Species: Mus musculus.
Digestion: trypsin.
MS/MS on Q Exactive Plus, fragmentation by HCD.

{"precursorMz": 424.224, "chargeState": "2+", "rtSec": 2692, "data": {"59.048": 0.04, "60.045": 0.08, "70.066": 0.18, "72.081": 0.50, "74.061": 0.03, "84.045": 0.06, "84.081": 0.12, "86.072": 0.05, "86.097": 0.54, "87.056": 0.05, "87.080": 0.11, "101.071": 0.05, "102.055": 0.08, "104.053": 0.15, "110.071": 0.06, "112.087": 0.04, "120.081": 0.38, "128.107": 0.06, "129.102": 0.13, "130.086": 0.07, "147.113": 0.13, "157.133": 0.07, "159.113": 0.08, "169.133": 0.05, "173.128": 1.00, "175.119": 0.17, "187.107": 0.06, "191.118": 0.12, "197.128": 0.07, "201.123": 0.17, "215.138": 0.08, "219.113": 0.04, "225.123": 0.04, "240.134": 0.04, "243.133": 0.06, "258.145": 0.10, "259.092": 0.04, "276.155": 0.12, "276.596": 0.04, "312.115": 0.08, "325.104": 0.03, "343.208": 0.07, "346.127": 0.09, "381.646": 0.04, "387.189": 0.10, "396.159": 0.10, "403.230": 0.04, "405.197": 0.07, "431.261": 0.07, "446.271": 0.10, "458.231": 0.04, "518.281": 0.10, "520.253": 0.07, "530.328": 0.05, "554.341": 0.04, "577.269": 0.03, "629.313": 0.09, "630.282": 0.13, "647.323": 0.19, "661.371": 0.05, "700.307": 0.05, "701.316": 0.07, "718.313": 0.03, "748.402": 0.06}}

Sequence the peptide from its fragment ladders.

The neutral mass calculated from the precursor m/z 424.224 and charge 2+ is 846.433 Da.

Here is the y series, read from the C-terminus and starting from water plus a proton (19.018):
y1 147.113: +128.095 = K
y2 276.155: +129.042 = E
y3 405.197: +129.042 = E
y4 518.281: +113.084 = L/I
y5 647.323: +129.042 = E
The last y ion falls 200.12 short of MH+, which corresponds to possibly L/I + S, or T + V

Combined: [gap 200.12]ELEEK. These steps give only the mass of each gap. Any L could be I.

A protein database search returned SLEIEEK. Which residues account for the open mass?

200.12 = SL (calculated 200.116)
The peptide's calculated mass is 846.433 Da.

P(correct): 99%
Peak assignments:
147.113: y1+
276.155: y2+
405.197: y3+
518.281: y4+
647.323: y5+
201.123: b2+
129.102: y1-H2O+
130.086: y1-NH3+
258.145: y2-H2O+
387.189: y3-H2O+
629.313: y5-H2O+
60.045: a1+
173.128: a2+
84.045: immonium E-H2O
84.081: immonium K-NH3
86.097: immonium L/I
102.055: immonium E